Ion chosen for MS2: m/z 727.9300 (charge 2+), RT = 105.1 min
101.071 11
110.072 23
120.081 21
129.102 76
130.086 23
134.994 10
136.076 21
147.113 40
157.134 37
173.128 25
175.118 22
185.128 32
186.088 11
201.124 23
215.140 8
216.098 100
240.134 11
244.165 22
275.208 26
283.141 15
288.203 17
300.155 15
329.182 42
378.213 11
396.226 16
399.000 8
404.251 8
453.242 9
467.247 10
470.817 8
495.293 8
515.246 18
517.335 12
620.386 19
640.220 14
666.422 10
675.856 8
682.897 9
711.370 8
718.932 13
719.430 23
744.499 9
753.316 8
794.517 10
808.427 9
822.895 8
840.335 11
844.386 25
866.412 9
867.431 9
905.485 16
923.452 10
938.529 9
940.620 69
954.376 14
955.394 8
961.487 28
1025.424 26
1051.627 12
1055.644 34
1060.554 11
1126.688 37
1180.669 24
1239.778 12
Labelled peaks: 147.113 (y1+), 275.208 (y2+), 404.251 (y3+), 517.335 (y4+), 744.499 (y6+), 940.620 (y8+), 470.817 (y8++), 1055.644 (y9+), 1126.688 (y10+), 1239.778 (y11+), 620.386 (y11++), 216.098 (b2+), 329.182 (b3+), 515.246 (b5+), 711.370 (b7+), 938.529 (b9+), 1051.627 (b10+), 1180.669 (b11+), 129.102 (y1-H2O+), 130.086 (y1-NH3+), 718.932 (precursor-H2O++), 719.430 (precursor-NH3++), 157.134 (int. LA-CO), 185.128 (int. LA), 300.155 (int. LAD), 666.422 (int. PVKVIE)
Top hit: TNLADPVKVIEKK
Conf.: 90%
Molecular formula: C65H115N17O20
Precursor mass error: -3.4 ppm
Matched intensity: 57%

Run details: The sample is from Homo sapiens. Sample conditions: strain: HCC1937; material: cells; extract: HLA class I bound peptides (immunoprecipitation); method: Q Exactive. Spectra were acquired by HCD fragmentation.